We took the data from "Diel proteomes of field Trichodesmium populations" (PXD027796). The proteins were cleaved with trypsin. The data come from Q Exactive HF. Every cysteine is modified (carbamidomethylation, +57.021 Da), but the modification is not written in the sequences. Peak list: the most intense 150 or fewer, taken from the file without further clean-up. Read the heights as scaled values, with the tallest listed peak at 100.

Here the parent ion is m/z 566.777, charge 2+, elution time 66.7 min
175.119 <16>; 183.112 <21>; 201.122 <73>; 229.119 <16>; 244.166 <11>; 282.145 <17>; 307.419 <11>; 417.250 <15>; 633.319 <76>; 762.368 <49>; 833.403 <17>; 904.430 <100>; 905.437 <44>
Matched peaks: 175.119: y1 +R | 417.250: y3 +LE | 633.319: y5 +SE | 762.368: y6 +E | 833.403: y7 +A | 904.430: y8 +A | 229.119: b2 +EV | 282.145: b3-H2O | 201.122: a2 | 905.437: y8 M+1
Rank 1: EVAAESELER
Estimated confidence: almost certain
PTMs: none; Elemental formula: C46H77N13O20; Neutral mass: 1131.539 Da